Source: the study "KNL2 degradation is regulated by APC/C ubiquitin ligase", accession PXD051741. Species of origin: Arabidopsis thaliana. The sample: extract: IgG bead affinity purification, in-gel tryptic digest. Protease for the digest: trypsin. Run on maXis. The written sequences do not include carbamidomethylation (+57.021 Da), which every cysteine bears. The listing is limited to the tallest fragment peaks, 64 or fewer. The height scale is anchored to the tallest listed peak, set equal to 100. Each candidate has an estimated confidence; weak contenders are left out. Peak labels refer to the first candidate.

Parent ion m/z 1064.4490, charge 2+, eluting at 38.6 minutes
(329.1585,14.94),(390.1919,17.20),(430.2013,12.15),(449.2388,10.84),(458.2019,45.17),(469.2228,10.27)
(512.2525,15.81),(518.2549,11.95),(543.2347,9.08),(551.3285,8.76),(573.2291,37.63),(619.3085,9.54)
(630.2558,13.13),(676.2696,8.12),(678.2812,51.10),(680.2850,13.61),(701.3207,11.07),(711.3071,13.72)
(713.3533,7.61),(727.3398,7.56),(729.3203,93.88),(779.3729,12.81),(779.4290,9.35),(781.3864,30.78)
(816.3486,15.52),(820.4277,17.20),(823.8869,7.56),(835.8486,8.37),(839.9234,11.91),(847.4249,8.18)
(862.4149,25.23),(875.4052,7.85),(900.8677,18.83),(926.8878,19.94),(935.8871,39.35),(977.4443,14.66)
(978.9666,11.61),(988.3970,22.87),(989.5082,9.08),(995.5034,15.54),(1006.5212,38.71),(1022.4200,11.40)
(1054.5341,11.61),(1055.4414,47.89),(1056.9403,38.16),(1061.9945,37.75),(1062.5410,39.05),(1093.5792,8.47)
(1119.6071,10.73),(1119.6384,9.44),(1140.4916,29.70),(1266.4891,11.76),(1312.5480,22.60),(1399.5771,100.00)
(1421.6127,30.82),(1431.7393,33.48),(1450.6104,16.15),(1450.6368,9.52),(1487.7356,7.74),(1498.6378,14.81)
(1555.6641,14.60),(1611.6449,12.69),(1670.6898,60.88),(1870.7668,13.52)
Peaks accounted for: y3 = 390.1919, y4 = 518.2549, y5 = 678.2812, y7 = 862.4149, y8 = 977.4443, y9 = 1140.4916, y11 = 1312.5480, y12 = 1399.5771, y13 = 1498.6378, y14 = 1555.6641, y15 = 1670.6898, y15 2+ = 835.8486, y17 = 1870.7668, y17 2+ = 935.8871, b3 = 329.1585, b4 = 458.2019, b5 = 573.2291, b6 = 630.2558, b7 = 729.3203, b8 = 816.3486, b10 = 988.3970, b12 = 1266.4891, b14 = 1450.6104, y17-H2O 2+ = 926.8878, b7-H2O = 711.3071, a7 = 701.3207, p-H2O 2+ = 1055.4414
Top candidate: WAAEN(deam)GVSGDYDALCQNEK - very strong, 99%
Mods: deamidation on N5; Formula: C89H130N24O35S; Calculated monoisotopic mass: 2126.8851 Da; Error: -0.8 ppm; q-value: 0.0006; Measured neutral mass: 2126.883 Da; Stretches of unproven order: W1-A2, G9-D10, A13-L14, N17-K19